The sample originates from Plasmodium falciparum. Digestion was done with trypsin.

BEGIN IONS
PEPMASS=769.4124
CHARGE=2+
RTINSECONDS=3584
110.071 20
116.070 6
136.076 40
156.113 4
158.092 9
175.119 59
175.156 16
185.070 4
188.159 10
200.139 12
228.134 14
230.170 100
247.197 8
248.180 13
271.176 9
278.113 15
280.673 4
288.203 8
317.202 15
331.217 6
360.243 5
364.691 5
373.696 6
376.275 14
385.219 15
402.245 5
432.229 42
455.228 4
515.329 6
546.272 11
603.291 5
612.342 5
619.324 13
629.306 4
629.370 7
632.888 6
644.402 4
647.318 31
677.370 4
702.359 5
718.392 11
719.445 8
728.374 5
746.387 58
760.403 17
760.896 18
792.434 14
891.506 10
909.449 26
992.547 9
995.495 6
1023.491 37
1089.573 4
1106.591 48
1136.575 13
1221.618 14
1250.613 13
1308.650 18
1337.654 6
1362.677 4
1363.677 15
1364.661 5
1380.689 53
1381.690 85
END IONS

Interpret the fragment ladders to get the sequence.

The precursor m/z of 769.4124 at charge 2+ translates to a neutral mass of 1536.810 Da.

y series read C-terminus first; origin at water plus a proton (19.018):
y1 175.119: +156.101 = R
y2 288.203: +113.084 = L/I
y3 402.245: +114.042 = N
y4 515.329: +113.084 = L/I
y5 629.370: +114.041 = N
y6 792.434: +163.064 = Y
y7 891.506: +99.072 = V
y8 992.547: +101.041 = T
y9 1106.591: +114.044 = N
y10 1221.618: +115.027 = D
Last y ion to MH+: 316.20 = S with the terminal +229.16

b ladder (N-terminus first), start = proton (1.007):
b1 317.202: +316.195 = S with the terminal +229.16
b2 432.229: +115.027 = D
b3 546.272: +114.043 = N
b4 647.318: +101.046 = T
b5 746.387: +99.069 = V
b6 909.449: +163.062 = Y
b7 1023.491: +114.042 = N
b8 1136.575: +113.084 = L/I
b9 1250.613: +114.038 = N
The whole peptide (MH+ - H2O) lies 269.19 above the last b ion, matching a gap that may be L/I + R (this step gives no order)

For the matched peptide, [TMT6plex]-SDNTVYNINIR, the calculated mass is 1536.810 Da. The masses do not tell L from I, so that choice is not read from the ladders.

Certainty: 99%
Matched peaks: y1 +R (175.119); y2 +I (288.203); y3 +N (402.245); y4 +I (515.329); y5 +N (629.370); y6 +Y (792.434); y7 +V (891.506); y8 +T (992.547); y9 +N (1106.591); y10 +D (1221.618); b1 +[TMT6plex]-S (317.202); b2 +D (432.229); b3 +N (546.272); b4 +T (647.318); b5 +V (746.387); b6 +Y (909.449); b7 +N (1023.491); b8 +I (1136.575); b9 +N (1250.613); y1-17 (158.092); y2-17 (271.176); y3-17 (385.219); y5-17 (612.342); y9-17 (1089.573); b4-18 (629.306); b5-18 (728.374); a4 (619.324); a5 (718.392); a7 (995.495); precursor-18^2 (760.403); precursor-17^2 (760.896); internal NI-28 (200.139); internal NI (228.134); internal YN (278.113); imm. Y (136.076); cleaved tag (230.170)